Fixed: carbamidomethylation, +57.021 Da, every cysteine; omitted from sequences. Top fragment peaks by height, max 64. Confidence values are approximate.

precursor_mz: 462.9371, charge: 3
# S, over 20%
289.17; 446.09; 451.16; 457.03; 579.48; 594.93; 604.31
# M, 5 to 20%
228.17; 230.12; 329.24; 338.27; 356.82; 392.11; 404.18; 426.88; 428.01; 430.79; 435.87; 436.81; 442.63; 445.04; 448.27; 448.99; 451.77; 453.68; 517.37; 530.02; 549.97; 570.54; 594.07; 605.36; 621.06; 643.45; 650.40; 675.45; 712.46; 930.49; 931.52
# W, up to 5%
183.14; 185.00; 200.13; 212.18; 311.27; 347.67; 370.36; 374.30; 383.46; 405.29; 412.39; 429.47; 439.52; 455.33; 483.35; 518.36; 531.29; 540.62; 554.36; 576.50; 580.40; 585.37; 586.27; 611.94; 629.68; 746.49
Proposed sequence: TKVKPSAASIDAAK [0.99]
PTMs: none
Theoretical neutral mass: 1385.7878 Da
Error: +1.2 ppm
Matched intensity: 62%
Backbone bonds with an ion: 12 of 13
Taxon: Streptomyces avidinii
Precursor neutral mass: 1385.789 Da
Residues whose order the peaks leave open: A13-K14
Annotated peaks:
200.13	y2-H2O
212.18	b2-H2O
230.12	b2
289.17	y3
311.27	b3-H2O
329.24	b3
338.27	y7++
356.82	b7++
392.11	b8++
404.18	y4
405.29	y4 iso1
435.87	b9++
457.03	p-H2O+++
517.37	y5
518.36	y5 iso1
530.02	y11++
549.97	b11++
554.36	b5
570.54	y12-H2O++
579.48	y12++
585.37	b12++
586.27	y6-H2O
604.31	y6
605.36	y6 iso1
643.45	y13++
675.45	y7
712.46	b7
746.49	y8
930.49	y10
931.52	y10 iso1

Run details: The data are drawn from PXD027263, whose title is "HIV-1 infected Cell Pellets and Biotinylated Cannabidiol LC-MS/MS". Organism of origin: Homo sapiens. Sample details: strain: U1 (HIV-1 infected promonocytic cell line); material: cell lysate, PMA-differentiated monocyte-derived macrophages; treatment: D-biotin (control bait); extract: streptavidin pull-down, low salt wash (TNE50 + 0.1% NP40). Digestion was done with trypsin. Spectra were recorded on Orbitrap Fusion using CID fragmentation. Fragment m/z values are accurate only to about 0.5.